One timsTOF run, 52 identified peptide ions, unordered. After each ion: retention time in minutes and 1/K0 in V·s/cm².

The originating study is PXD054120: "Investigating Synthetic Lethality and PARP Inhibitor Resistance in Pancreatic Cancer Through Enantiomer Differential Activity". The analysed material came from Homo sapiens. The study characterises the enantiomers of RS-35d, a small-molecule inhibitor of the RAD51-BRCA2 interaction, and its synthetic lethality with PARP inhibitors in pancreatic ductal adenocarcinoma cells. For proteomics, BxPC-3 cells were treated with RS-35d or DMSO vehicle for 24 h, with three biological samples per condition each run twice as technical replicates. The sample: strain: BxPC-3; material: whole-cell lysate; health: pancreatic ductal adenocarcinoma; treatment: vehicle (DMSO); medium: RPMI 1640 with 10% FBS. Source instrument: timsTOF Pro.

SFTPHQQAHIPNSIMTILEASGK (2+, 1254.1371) RT 39.7 min; 1/K0 = 1.272
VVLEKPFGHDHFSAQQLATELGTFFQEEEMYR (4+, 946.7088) RT 52.1 min; 1/K0 = 0.941
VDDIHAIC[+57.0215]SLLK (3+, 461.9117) RT 37.7 min; 1/K0 = 0.766
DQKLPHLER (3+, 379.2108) RT 16.4 min; 1/K0 = 0.719
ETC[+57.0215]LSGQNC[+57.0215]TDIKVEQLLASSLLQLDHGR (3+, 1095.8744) RT 50.7 min; 1/K0 = 1.216
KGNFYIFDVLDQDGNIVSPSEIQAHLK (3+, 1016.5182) RT 50.3 min; 1/K0 = 1.059
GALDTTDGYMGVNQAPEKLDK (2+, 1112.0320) RT 29.9 min; 1/K0 = 1.218
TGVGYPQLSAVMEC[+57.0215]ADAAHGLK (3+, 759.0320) RT 39.9 min; 1/K0 = 0.989
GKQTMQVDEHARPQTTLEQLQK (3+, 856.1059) RT 21.8 min; 1/K0 = 0.942
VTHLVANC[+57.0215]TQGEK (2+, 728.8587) RT 13.0 min; 1/K0 = 0.976
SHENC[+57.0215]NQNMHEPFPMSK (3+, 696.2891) RT 18.9 min; 1/K0 = 0.829
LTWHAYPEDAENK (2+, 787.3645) RT 24.0 min; 1/K0 = 1.024
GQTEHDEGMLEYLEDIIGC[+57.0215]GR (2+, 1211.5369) RT 55.3 min; 1/K0 = 1.234
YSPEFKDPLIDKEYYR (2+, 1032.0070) RT 32.5 min; 1/K0 = 1.169
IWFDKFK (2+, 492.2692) RT 31.8 min; 1/K0 = 0.812
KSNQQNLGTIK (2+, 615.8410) RT 12.0 min; 1/K0 = 0.888
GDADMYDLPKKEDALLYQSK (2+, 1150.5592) RT 33.1 min; 1/K0 = 1.226
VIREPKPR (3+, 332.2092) RT 8.8 min; 1/K0 = 0.674
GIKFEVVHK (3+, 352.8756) RT 18.0 min; 1/K0 = 0.669
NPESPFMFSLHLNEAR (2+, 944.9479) RT 41.2 min; 1/K0 = 1.097
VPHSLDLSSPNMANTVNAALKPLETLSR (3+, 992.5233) RT 47.6 min; 1/K0 = 1.050
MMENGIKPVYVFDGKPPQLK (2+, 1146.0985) RT 34.9 min; 1/K0 = 1.214
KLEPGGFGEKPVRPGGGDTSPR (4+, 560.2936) RT 17.8 min; 1/K0 = 0.856
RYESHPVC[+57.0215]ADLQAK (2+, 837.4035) RT 15.0 min; 1/K0 = 1.016
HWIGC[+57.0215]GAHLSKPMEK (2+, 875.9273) RT 17.7 min; 1/K0 = 1.107
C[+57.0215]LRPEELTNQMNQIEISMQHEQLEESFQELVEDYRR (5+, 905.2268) RT 51.0 min; 1/K0 = 1.061
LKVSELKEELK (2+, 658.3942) RT 22.5 min; 1/K0 = 0.964
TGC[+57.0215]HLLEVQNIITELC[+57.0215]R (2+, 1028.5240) RT 45.9 min; 1/K0 = 1.154
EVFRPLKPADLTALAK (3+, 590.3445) RT 35.2 min; 1/K0 = 0.782
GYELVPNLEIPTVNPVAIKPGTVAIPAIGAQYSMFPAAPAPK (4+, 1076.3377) RT 57.7 min; 1/K0 = 1.234
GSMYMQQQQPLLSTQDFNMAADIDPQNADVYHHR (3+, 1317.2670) RT 42.6 min; 1/K0 = 1.090
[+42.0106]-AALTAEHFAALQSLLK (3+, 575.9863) RT 53.3 min; 1/K0 = 0.832
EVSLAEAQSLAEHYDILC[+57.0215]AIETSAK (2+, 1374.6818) RT 52.1 min; 1/K0 = 1.346
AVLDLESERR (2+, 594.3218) RT 21.2 min; 1/K0 = 0.893
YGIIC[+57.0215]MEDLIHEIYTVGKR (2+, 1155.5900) RT 52.0 min; 1/K0 = 1.281
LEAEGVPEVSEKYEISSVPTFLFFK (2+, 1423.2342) RT 52.1 min; 1/K0 = 1.355
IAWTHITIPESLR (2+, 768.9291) RT 38.9 min; 1/K0 = 1.035
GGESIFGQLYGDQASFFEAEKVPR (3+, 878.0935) RT 47.8 min; 1/K0 = 1.077
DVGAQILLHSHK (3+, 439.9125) RT 22.6 min; 1/K0 = 0.708
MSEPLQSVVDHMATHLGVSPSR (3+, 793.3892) RT 41.6 min; 1/K0 = 0.942
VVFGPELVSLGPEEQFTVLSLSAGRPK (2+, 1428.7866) RT 53.2 min; 1/K0 = 1.396
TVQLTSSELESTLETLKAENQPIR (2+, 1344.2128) RT 44.4 min; 1/K0 = 1.383
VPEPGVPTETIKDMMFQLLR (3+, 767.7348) RT 57.1 min; 1/K0 = 0.934
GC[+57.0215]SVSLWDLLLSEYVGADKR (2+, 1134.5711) RT 56.7 min; 1/K0 = 1.290
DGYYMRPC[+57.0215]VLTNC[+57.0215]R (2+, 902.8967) RT 28.9 min; 1/K0 = 1.092
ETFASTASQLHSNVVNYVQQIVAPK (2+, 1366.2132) RT 48.2 min; 1/K0 = 1.321
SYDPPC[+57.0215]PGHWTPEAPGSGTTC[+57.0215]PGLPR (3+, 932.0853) RT 32.4 min; 1/K0 = 0.918
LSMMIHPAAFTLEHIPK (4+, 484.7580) RT 38.7 min; 1/K0 = 0.798
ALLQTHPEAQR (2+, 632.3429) RT 15.7 min; 1/K0 = 0.914
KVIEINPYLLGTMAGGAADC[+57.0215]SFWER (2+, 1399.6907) RT 50.1 min; 1/K0 = 1.343
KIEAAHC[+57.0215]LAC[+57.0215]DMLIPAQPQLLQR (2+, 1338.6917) RT 38.4 min; 1/K0 = 1.307
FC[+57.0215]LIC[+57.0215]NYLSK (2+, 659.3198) RT 39.6 min; 1/K0 = 0.948